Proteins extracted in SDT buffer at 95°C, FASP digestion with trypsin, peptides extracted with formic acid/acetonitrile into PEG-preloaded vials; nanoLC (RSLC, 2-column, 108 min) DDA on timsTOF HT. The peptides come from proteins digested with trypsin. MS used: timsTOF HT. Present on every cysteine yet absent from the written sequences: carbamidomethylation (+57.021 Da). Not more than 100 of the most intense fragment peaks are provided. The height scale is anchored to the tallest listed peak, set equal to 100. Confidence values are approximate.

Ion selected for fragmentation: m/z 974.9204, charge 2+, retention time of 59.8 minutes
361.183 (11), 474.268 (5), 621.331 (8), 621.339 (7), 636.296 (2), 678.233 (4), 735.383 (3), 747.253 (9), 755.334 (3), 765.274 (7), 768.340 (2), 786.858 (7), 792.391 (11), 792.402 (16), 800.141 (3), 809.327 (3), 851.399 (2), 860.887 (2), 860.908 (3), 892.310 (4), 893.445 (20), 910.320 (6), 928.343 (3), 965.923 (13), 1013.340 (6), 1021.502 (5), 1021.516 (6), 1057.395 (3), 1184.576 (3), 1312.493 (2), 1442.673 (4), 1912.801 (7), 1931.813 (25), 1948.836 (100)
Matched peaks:
361.183,y3
474.268,y4
621.339,y5
735.383,y6
792.402,y7
893.445,y8
1021.502,y9
1184.576,y10
636.296,y11++
1442.673,y13
678.233,b6
765.274,b7
928.343,b8
747.253,b7-H2O
910.320,b8-H2O
965.923,precursor-H2O++
1948.836,precursor
Top hit: DDFEGNSYQTGNFIEGR (confidence 0.99)
Modifications: none; Monoisotopic mass: 1947.8235 Da; Cleavages seen: 10 of 16; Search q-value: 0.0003; Measured neutral mass: 1947.826 Da